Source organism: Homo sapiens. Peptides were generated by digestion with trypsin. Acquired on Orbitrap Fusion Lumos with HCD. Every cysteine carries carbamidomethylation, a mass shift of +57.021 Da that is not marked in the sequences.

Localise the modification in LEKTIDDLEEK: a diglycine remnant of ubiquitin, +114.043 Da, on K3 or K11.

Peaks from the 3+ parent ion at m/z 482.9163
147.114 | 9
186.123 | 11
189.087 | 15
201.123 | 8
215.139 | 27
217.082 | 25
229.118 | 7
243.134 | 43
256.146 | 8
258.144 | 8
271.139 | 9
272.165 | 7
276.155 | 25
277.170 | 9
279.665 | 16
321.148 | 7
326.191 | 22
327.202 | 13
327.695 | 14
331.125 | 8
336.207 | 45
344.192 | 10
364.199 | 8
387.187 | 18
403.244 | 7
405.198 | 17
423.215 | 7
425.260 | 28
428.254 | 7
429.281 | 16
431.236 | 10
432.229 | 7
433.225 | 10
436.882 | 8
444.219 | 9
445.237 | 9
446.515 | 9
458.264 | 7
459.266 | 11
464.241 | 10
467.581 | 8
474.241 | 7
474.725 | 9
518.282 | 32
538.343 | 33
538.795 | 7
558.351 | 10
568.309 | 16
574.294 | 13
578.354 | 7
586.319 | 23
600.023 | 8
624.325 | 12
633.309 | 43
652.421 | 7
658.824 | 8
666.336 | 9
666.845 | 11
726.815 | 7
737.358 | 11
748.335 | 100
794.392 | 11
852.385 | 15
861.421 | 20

K3 bears the modification, and the peptide is LEK[+114.0429]TIDDLEEK. The signal assigned to y4 at 518.282, y5 at 633.309 and y6 at 748.335 is compatible with K3 and not with K11.

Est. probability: 99%
Interpreted peaks: y6 748.335 | y5 633.309 | b2 243.134 | y4 518.282 | a2 215.139 | y2 276.155 | b4 586.319 | y7 861.421 | y3-H2O 387.187 | y3 405.198 | b4-H2O 568.309 | y1 147.114 | y2-H2O 258.144